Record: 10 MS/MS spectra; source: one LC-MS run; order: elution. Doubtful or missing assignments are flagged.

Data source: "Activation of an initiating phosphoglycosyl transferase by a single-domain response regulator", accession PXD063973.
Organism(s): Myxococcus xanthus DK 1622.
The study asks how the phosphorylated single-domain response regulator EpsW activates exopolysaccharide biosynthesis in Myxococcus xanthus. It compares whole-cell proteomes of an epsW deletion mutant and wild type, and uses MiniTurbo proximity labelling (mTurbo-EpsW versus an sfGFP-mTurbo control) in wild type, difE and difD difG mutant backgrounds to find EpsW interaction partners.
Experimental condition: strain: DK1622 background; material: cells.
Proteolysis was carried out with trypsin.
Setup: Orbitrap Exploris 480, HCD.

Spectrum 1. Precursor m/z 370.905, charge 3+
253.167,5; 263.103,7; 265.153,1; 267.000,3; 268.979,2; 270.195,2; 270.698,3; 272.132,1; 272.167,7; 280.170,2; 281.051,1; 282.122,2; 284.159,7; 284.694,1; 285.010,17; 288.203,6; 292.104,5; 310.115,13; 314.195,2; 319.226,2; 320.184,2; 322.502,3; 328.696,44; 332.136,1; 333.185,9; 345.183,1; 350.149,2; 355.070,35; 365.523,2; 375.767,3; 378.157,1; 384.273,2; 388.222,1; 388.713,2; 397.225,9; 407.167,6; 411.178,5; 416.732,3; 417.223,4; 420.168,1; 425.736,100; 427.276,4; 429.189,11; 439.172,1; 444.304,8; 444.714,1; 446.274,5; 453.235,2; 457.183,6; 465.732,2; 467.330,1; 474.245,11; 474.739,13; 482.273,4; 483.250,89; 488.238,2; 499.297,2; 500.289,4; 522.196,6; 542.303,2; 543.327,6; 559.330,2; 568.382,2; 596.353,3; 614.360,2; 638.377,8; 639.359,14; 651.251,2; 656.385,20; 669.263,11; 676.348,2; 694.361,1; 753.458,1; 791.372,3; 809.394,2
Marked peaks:
m/z 333.185: y3
m/z 446.274: y4
m/z 543.327: y5
m/z 272.167: y5 2+
m/z 753.458: y7
m/z 568.382: b5
m/z 284.694: b5 2+
Match: TKKPLPIGTR (90%)
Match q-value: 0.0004
Measured neutral mass: 1109.693 Da
Likely also present: FDGHPDLRR/3 at m/z 371.52, with b2 263.103, y3 444.304, b4 457.183, y4 559.330, y5 656.385, b6 669.263

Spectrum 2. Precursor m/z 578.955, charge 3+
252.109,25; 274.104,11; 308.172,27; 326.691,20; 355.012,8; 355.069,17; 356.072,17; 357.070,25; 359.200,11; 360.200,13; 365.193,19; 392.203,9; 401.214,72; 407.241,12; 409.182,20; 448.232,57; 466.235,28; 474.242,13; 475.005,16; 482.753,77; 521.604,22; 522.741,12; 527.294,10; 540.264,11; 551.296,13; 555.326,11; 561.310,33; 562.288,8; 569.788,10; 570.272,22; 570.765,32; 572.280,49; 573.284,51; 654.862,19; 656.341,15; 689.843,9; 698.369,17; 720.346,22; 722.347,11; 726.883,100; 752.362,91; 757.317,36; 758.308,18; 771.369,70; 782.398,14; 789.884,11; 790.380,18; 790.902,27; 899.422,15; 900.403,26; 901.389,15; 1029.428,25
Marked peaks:
m/z 482.753: y8 2+
m/z 540.264: y9 2+
m/z 689.843: y12 2+
m/z 789.884: y14 2+
m/z 527.294: b5
m/z 656.341: b6
m/z 771.369: b7
m/z 899.422: b8
m/z 752.362: b13 2+
m/z 720.346: y6-NH3
m/z 474.242: y8-NH3 2+
m/z 573.284: parent-NH3 3+
m/z 790.380: y14 2+ isotope
Match: RAEVAEDQVAYRDGR (99%)
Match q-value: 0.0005
Measured neutral mass: 1733.843 Da

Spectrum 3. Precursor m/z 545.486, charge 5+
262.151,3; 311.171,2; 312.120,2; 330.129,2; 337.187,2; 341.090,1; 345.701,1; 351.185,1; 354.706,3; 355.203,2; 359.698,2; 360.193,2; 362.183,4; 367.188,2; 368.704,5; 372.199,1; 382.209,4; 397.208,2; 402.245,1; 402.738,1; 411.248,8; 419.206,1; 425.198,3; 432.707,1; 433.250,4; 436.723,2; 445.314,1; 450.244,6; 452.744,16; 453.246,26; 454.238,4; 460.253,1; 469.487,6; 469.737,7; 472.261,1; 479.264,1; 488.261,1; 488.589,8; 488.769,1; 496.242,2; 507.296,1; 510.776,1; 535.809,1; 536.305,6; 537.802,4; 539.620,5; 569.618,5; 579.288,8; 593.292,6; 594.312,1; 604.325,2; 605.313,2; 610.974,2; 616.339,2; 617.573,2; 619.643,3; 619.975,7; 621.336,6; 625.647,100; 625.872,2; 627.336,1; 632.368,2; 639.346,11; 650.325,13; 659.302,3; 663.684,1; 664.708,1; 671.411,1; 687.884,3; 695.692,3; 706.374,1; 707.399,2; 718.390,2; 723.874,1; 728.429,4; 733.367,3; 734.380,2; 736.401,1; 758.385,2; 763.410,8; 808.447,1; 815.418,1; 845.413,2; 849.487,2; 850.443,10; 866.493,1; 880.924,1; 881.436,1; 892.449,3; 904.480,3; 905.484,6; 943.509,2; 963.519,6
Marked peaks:
m/z 488.589: y13 3+
m/z 569.618: y16 3+
m/z 593.292: y17 3+
m/z 625.647: y18 3+
m/z 695.692: y20 3+
m/z 355.203: b3
m/z 639.346: b6
m/z 736.401: b7
m/z 368.704: b7 2+
m/z 849.487: b8
m/z 537.802: b11 2+
m/z 850.443: b25 3+
m/z 723.874: y13-NH3 2+
m/z 880.924: y17-NH3 2+
m/z 337.187: b3-H2O
m/z 507.296: b5-H2O
m/z 621.336: b6-H2O
m/z 311.171: b6-H2O 2+
m/z 718.390: b7-H2O
m/z 359.698: b7-H2O 2+
m/z 360.193: b7-NH3 2+
m/z 382.209: internal PGIN
m/z 479.264: internal PGINP
Match: EKPGINPLPAGADGRPAGYREFGTPR (90%)
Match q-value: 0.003
Measured neutral mass: 2722.394 Da

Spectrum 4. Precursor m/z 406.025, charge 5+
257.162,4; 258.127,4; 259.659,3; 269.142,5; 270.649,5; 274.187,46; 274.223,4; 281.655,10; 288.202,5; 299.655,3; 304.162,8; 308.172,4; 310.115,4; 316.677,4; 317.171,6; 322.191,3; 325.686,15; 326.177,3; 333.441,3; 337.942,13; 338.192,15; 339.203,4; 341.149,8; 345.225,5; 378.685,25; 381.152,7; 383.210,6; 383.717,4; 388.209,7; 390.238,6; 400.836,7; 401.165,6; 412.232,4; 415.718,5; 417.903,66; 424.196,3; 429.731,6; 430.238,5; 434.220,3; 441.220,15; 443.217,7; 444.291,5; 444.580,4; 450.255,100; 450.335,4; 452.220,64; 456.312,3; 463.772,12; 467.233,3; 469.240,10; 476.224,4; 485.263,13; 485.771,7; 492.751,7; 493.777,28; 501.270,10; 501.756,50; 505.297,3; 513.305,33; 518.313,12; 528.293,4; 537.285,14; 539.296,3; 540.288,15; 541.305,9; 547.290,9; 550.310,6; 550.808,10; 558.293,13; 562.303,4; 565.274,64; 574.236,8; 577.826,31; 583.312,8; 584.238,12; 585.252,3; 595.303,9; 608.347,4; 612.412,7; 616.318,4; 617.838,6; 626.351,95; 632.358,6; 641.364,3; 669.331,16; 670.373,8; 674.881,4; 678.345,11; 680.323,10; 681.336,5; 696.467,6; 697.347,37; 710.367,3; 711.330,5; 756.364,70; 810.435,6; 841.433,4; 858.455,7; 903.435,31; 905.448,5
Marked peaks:
m/z 288.202: y2
m/z 390.238: y6 2+
m/z 463.772: y7 2+
m/z 513.305: y8 2+
m/z 577.826: y9 2+
m/z 626.351: y10 2+
m/z 417.903: y10 3+
m/z 674.881: y11 2+
m/z 450.255: y11 3+
m/z 322.191: b3
m/z 565.274: b6
m/z 388.209: b8 2+
m/z 617.838: y10-NH3 2+
m/z 476.224: b5-H2O
m/z 310.115: internal HGD
m/z 381.152: internal AHGD
Match: LAHGDALPPEVFHTRPIR (99%)
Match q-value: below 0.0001
Measured neutral mass: 2025.089 Da
Likely also present: VLVFSEVHER/3 at m/z 405.56, with y2 304.162, y3 441.220, y4 540.288, y5 669.331, y6 756.364, y7 903.435

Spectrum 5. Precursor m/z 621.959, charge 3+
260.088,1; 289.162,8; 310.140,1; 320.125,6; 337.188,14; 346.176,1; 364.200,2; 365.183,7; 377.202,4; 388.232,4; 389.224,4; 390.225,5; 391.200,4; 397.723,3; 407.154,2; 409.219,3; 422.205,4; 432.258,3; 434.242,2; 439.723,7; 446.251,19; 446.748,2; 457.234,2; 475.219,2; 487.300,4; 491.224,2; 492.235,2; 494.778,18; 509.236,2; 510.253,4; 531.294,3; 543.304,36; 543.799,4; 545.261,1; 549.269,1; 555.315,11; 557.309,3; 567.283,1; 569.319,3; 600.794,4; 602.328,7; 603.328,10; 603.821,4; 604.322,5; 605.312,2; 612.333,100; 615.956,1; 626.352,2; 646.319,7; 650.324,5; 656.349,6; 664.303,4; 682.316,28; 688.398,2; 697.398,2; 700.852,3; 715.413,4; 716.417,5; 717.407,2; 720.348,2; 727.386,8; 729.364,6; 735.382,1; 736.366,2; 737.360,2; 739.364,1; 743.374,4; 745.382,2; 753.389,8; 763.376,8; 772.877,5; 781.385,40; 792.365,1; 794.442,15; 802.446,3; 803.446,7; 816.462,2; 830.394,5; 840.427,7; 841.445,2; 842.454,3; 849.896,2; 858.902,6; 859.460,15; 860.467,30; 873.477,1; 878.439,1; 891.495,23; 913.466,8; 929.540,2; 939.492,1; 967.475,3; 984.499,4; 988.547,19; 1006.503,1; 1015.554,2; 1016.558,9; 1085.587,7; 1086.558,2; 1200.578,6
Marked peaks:
m/z 432.258: y4
m/z 569.319: y5
m/z 656.349: y6
m/z 727.386: y7
m/z 364.200: y7 2+
m/z 913.466: y8
m/z 457.234: y8 2+
m/z 984.499: y9
m/z 1200.578: y11
m/z 600.794: y11 2+
m/z 650.324: y12 2+
m/z 700.852: y13 2+
m/z 729.364: y14 2+
m/z 772.877: y15 2+
m/z 830.394: y16 2+
m/z 858.902: y17 2+
m/z 320.125: b3
m/z 407.154: b4
m/z 664.303: b7
m/z 967.475: y9-NH3
m/z 720.348: y14-H2O 2+
m/z 849.896: y17-H2O 2+
m/z 615.956: parent-H2O 3+
Match: FGDSGTVDTAWASHGVTR (90%)
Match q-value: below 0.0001
Measured neutral mass: 1862.855 Da
Likely also present: HASLTGDVPPPPAAPPDVK/3 at m/z 622.66, with b4 409.219, y5 555.315, y6 626.352, b7 682.316, b8 781.385, y8 794.442, b9 878.439, y9 891.495, y10 988.547

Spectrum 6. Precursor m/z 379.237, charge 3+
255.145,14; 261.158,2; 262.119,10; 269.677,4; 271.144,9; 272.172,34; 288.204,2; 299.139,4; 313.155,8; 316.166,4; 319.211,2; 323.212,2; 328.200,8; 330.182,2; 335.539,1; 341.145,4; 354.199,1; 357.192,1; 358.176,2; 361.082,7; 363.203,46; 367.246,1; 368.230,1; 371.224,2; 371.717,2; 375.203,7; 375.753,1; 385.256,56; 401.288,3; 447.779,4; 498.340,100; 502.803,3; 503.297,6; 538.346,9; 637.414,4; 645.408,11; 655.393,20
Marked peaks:
m/z 288.204: y2
m/z 401.288: y3
m/z 538.346: y4
m/z 269.677: y4 2+
m/z 637.414: y5
m/z 319.211: y5 2+
m/z 375.753: y6 2+
m/z 447.779: y8 2+
m/z 502.803: y9-H2O 2+
m/z 503.297: y9-NH3 2+
Match: LQGSLVHLLR (90%)
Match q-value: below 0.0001
Measured neutral mass: 1134.689 Da

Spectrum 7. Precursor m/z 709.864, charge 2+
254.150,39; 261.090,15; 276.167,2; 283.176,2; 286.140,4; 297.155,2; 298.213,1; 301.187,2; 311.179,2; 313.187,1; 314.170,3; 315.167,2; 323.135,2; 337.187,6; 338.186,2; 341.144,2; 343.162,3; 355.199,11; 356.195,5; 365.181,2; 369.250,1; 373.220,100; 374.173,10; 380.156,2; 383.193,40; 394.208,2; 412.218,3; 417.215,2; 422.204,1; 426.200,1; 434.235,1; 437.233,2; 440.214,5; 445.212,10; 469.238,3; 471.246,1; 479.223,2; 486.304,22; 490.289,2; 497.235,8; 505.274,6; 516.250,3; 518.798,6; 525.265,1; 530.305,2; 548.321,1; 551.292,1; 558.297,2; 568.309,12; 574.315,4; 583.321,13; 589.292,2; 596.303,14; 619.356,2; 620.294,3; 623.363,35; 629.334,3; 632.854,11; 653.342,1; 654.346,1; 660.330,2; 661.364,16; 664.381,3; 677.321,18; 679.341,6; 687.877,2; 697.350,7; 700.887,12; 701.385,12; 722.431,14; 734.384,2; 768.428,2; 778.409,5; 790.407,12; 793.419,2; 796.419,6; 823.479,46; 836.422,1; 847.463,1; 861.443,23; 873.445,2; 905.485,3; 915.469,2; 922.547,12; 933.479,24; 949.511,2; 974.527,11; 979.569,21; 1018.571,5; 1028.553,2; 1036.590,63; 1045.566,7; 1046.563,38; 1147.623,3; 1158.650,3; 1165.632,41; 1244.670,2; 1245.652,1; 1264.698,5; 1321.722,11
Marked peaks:
m/z 434.235: y4
m/z 505.274: y5
m/z 677.321: y7
m/z 790.407: y8
m/z 861.443: y9
m/z 974.527: y10
m/z 1045.566: y11
m/z 1158.650: y12
m/z 261.090: b2
m/z 374.173: b3
m/z 445.212: b4
m/z 558.297: b5
m/z 629.334: b6
m/z 417.215: a4
m/z 530.305: a5
Match: MELAIALGDATTGR (90%)
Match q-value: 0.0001
Measured neutral mass: 1417.713 Da
Likely also present: AEWNALDAPYLR/2 at m/z 709.86, with y4 548.321, y5 619.356, y6 734.384, y7 847.463

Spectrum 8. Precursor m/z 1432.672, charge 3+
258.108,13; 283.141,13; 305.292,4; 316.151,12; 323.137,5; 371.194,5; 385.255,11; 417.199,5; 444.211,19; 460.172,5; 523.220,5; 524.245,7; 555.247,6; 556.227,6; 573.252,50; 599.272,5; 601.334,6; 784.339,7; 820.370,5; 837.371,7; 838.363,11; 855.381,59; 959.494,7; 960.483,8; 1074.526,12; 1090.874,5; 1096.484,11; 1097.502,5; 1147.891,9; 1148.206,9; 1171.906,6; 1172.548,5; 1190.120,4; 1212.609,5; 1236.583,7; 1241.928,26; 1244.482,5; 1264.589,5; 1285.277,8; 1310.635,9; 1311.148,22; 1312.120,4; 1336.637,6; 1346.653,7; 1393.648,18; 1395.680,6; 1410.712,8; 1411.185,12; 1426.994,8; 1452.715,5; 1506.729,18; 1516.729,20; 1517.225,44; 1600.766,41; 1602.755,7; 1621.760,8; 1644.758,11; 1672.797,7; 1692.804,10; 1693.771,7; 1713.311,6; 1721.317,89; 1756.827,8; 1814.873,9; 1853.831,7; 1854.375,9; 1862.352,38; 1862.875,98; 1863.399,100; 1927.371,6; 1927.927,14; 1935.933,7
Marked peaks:
m/z 385.255: y3
m/z 601.334: y5
m/z 959.494: y8
m/z 1074.526: y9
m/z 1336.637: y11
m/z 1393.648: y12
m/z 1506.729: y13
m/z 1621.760: y14
m/z 1692.804: y15
m/z 1310.635: y23 2+
m/z 1516.729: y27 2+
m/z 1600.766: y29 2+
m/z 1672.797: y31 2+
m/z 1721.317: y32 2+
m/z 1756.827: y33 2+
m/z 1862.352: y35 2+
m/z 316.151: b3
m/z 444.211: b4
m/z 573.252: b5
m/z 784.339: b7
m/z 855.381: b8
m/z 1096.484: b11
m/z 1264.589: b13
m/z 1172.548: y10-NH3
m/z 555.247: b5-H2O
m/z 556.227: b5-NH3
m/z 837.371: b8-H2O
m/z 838.363: b8-NH3
m/z 1602.755: b31-H2O 2+
m/z 1236.583: a13
m/z 1426.994: parent-NH3 3+
m/z 258.108: internal QE
m/z 283.141: internal PNA
m/z 371.194: internal IQE
m/z 524.245: internal PNAPGS
m/z 1517.225: y27 2+ isotope
Match: SDIQEPNAPGSPAPDEAPTRPAEYIADIGFDDMNLSEPIR (45%); SDIQEPNAPGSPAPDEAPTRPAEYIADIGFDDMNLSEPLR (45%)
These differ only by I and L, which have the same mass.
Measured neutral mass: 4294.994 Da

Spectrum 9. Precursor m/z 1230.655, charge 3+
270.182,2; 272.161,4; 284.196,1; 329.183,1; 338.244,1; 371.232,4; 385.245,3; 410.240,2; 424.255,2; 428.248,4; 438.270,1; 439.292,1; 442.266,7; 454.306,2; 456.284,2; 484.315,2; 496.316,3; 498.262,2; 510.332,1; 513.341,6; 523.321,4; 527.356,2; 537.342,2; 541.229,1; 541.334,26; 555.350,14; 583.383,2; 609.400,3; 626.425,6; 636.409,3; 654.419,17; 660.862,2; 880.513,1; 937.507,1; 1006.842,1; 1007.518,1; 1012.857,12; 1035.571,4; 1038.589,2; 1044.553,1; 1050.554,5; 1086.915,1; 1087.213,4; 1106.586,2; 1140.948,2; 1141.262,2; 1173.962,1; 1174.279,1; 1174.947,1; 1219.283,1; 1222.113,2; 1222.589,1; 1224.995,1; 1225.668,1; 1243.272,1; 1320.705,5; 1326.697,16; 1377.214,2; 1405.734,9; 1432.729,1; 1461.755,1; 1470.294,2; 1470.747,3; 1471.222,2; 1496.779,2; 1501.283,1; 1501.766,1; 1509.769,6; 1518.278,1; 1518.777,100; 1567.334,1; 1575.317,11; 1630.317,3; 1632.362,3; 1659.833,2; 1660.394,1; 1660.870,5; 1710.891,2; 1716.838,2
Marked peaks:
m/z 498.262: y4
m/z 1035.571: y10
m/z 1320.705: y13
m/z 660.862: y13 2+
m/z 1106.586: y21 2+
m/z 1326.697: y25 2+
m/z 1377.214: y26 2+
m/z 1405.734: y27 2+
m/z 1518.777: y29 2+
m/z 1575.317: y30 2+
m/z 1660.394: y32 2+
m/z 1710.891: y33 2+
m/z 1173.962: y34 3+
m/z 270.182: b3
m/z 371.232: b4
m/z 428.248: b5
m/z 541.334: b6
m/z 654.419: b7
m/z 880.513: b9
m/z 1038.589: b11
m/z 1461.755: y28-NH3 2+
m/z 1509.769: y29-H2O 2+
m/z 410.240: b5-H2O
m/z 523.321: b6-H2O
m/z 636.409: b7-H2O
m/z 1660.870: b17-NH3
m/z 513.341: a6
m/z 626.425: a7
m/z 1224.995: parent-NH3 3+
m/z 272.161: internal TGL
m/z 284.196: internal GLL
m/z 385.245: internal TGLL
Match: AVVTGLLPEGTPLTEAQVHEVLDAVDRAPAAAPPER (90%)
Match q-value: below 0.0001
Measured neutral mass: 3688.943 Da

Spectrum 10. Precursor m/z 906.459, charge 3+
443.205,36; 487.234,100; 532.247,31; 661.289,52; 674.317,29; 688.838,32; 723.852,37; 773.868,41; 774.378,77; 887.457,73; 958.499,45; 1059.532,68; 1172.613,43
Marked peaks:
m/z 532.247: y4
m/z 661.289: y5
m/z 774.378: y6
m/z 887.457: y7
m/z 958.499: y8
m/z 1059.532: y9
m/z 1172.613: y10
m/z 723.852: b13 2+
Match: VKELC(cam)AEDTTVEAVLTALLEDNQR (90%)
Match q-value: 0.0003
Measured neutral mass: 2716.355 Da